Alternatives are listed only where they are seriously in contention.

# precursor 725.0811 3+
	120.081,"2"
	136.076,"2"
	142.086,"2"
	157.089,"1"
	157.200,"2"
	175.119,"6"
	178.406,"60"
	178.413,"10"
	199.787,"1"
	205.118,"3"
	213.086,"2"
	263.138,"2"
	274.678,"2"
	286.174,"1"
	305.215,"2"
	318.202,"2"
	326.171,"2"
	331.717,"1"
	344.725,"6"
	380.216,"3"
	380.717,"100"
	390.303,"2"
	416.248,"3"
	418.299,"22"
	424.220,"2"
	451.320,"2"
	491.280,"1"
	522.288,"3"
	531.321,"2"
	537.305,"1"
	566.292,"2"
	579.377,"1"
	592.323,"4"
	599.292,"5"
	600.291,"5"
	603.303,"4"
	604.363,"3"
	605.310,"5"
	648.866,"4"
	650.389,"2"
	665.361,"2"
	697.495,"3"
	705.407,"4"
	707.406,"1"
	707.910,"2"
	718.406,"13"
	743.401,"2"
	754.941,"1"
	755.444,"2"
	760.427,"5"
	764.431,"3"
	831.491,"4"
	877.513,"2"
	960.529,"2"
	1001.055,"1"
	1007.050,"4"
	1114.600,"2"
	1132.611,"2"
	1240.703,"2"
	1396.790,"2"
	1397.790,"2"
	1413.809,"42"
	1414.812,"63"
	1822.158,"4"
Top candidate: [+304.2071]-SRPDPPSAAILVVYLDR
ID confidence: 99%
Calculated mass: 2172.2227 Da | Mass error: -0.6 ppm | Bond coverage: 9 of 16 | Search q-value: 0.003 | Source protein: Extended synaptotagmin-1 (ESYT1, Q9BSJ8) | Location: 470-486 | Taxon: Homo sapiens | Observed mass: 2172.221 Da | Specificity: one end was not made by the enzyme | Order taken from the database: S1-R2, P3-D4, P5-A8, Y14-D16
Ions assigned: 175.119 = y1; 566.292 = y4; 665.361 = y5; 764.431 = y6; 877.513 = y7; 531.321 = y9 2+; 1413.809 = y13; 707.406 = y13 2+; 274.678 = b2 2+; 760.427 = b4; 380.717 = b4 2+; 592.323 = b9 2+; 648.866 = b10 2+; 705.407 = b11 2+; 754.941 = b12 2+; 1396.790 = y13-NH3; 743.401 = b4-NH3; 213.086 = internal-PD; 263.138 = internal-VY; 424.220 = internal-PPSAA; 537.305 = internal-PPSAAI; 136.076 = imm Y; 305.215 = cleaved tag; 755.444 = b12 2+ iso1; 1397.790 = y13-NH3 iso1; 1414.812 = y13 iso1

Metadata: Species of origin: Homo sapiens. The sample: strain: HCT116; material: cell lysate; extract: soluble fraction after 48-58 °C heat gradient; multiplexed treatments: water control, O-acetyl-ADP-ribose, ADP-ribose, nicotinamide, NAD, AMP (1 mM each). Proteolytic enzyme: trypsin. Mass spectrometer Orbitrap Fusion Lumos, fragmentation HCD.